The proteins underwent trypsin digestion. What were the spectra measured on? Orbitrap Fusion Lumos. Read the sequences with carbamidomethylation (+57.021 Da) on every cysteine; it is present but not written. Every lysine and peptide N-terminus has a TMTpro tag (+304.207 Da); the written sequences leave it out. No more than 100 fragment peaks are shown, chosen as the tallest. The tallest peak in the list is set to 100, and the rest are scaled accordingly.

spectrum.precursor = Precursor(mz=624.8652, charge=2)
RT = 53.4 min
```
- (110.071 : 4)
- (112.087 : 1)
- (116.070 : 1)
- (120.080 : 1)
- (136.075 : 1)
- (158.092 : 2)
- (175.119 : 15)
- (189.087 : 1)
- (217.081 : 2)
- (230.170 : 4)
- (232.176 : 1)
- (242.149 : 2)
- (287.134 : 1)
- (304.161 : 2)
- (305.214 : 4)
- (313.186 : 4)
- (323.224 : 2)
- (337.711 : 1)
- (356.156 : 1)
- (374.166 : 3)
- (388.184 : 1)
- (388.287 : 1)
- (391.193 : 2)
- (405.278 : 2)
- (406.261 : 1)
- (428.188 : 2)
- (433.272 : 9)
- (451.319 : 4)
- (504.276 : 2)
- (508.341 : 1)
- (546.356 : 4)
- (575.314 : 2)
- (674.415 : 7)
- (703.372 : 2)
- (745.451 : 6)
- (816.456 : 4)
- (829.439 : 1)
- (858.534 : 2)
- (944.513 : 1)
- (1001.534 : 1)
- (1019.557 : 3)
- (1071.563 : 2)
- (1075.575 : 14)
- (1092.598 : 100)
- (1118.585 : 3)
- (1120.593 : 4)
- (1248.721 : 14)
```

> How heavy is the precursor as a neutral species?
M = (m/z − 1.00728) × 2 = 1247.716 Da.

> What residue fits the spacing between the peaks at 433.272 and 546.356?
It works out to 113.084, which fits leucine or isoleucine (L/I) (residue mass 113.084).

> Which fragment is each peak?
* 112.087 = Imm-R-NH3
* 158.092 = y1-NH3
* 175.119 = y1
* 287.134 = y2-NH3
* 304.161 = y2
* 305.214 = whole tag
* 313.186 = int LQA
* 374.166 = y3-NH3
* 391.193 = y3
* 405.278 = a1
* 433.272 = b1
* 504.276 = y4
* 546.356 = b2
* 575.314 = y5
* 674.415 = b3
* 703.372 = y6
* 745.451 = b4
* 816.456 = y7
* 858.534 = b5
* 1248.721 = prec

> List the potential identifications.
QLQAISER 99%